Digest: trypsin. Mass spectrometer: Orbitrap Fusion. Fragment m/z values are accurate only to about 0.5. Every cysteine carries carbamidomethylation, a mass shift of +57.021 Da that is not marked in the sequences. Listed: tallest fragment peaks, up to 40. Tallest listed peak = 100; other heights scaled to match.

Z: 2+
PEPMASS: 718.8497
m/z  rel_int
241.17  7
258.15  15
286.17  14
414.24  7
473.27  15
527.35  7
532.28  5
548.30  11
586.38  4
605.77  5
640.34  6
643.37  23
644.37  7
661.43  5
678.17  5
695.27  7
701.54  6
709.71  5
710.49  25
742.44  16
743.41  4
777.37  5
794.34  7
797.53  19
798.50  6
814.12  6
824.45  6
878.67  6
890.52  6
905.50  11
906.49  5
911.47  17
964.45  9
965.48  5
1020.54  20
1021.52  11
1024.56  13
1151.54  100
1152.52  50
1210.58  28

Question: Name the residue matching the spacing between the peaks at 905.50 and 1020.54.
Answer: Gap 115.04: aspartate (D), residue mass 115.03.

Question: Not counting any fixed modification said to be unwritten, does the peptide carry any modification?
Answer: None to report.

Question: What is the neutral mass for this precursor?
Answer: In daltons, 1435.685, from (m/z − 1.00728) × 2.

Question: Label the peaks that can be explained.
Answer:
258.15,a2
286.17,b2
473.27,y3
532.28,b4
586.38,y4
643.37,y5
644.37,y5 isotope
695.27,b5
742.44,y6
743.41,y6 isotope
777.37,b6-NH3
794.34,b6
905.50,y7
906.49,y7 isotope
964.45,b8
965.48,b8 isotope
1020.54,y8
1021.52,y8 isotope
1151.54,y9
1152.52,y9 isotope

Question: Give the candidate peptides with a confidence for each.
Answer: WVMDYVGIYYK, 0.99

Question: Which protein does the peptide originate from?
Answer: Lipoxygenase (KP509_38G012900, A0A8T2Q1X5), residues 681 to 691 (not unique: other genes encoding it, 1).

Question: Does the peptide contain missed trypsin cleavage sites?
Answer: Zero.